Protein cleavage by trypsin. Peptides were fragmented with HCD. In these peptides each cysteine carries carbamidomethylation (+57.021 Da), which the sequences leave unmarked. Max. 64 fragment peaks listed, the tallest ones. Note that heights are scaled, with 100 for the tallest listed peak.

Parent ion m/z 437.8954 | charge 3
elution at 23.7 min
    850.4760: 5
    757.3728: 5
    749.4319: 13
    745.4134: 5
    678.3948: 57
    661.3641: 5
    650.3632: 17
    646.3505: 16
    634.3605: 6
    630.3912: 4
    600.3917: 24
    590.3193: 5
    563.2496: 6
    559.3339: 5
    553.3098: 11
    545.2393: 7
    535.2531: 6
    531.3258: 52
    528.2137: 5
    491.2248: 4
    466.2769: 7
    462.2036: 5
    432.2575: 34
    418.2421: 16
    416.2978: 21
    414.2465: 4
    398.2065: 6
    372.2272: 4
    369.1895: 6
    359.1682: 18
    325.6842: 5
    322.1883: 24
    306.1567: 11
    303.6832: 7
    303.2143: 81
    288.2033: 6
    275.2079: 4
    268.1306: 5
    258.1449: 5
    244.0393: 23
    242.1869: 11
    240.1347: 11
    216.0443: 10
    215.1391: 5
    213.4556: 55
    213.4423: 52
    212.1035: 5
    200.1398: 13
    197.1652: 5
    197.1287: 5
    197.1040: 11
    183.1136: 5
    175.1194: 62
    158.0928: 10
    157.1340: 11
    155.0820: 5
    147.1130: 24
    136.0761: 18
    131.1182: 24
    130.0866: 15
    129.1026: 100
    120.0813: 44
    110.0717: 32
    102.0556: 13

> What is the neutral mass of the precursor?
The value is 1310.664 Da, the product of (m/z − 1.00728) and 3.

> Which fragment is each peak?
175.1194 [y1 +R], 303.2143 [y2 +K], 432.2575 [y3 +E], 531.3258 [y4 +V], 678.3948 [y5 +F], 749.4319 [y6 +A], 850.4760 [y7 +T], 258.1449 [b2 +KE], 462.2036 [b4 +GM(+15.99)], 563.2496 [b5 +T], 158.0928 [y1-NH3], 414.2465 [y3-H2O], 661.3641 [y5-NH3], 240.1347 [b2-H2O], 398.2065 [b4-CH4SO], 545.2393 [b5-H2O], 535.2531 [a5], 102.0556 [imm E], 120.0813 [imm F]

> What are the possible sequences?
KEGM(+15.99)TAFVEKR 0.99

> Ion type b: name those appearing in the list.
b2, b4 and b5.

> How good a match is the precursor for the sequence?
Calc. m/z 437.8957, error -0.7 ppm.

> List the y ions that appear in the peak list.
y1, y2, y3, y4, y5, y6 and y7.

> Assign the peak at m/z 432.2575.
m/z 432.2575 represents y3, namely the last 3 residues (EKR), charge 1+.